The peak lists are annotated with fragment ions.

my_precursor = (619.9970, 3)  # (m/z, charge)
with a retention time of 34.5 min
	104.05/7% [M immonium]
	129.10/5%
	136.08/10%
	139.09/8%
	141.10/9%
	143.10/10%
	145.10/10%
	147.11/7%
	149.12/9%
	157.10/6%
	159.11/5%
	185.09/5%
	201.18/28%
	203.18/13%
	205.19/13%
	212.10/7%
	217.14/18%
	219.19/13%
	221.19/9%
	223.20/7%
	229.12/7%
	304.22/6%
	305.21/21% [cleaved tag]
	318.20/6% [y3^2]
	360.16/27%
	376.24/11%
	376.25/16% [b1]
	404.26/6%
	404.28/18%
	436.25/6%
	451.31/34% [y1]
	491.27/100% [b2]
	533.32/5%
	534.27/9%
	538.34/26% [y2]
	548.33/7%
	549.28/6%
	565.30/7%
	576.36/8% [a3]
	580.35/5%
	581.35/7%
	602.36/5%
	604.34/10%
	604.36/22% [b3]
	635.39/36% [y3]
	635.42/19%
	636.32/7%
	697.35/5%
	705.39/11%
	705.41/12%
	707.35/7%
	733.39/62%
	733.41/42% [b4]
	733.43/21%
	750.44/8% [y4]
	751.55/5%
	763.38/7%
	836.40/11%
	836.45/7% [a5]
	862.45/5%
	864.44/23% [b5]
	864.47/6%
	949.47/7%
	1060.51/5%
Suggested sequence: (itraq8)-ADIEMPFDPSK(itraq8) (0.99)
Mods: an iTRAQ 8-plex tag on the N-terminus and an iTRAQ 8-plex tag on K11; Elemental formula: C69[13C]14H132N18[15N]2O25S; Monoisotopic mass: 1856.9804 Da; Precursor mass error: -6.0 ppm; Explained intensity: 40%; From protein: Calponin-homology (CH) domain-containing protein (FLNB, A0ABI7YC43); Position in protein: 1125-1135; Species: Felis catus; Precursor neutral mass: 1856.969 Da; Stretches of unproven order: P6-F7

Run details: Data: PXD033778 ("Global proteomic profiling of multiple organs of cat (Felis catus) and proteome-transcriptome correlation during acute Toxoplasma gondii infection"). Species: Felis catus. Sample details: time: 7 days post-infection. The sample was digested using trypsin. Spectra were acquired on TripleTOF 5600.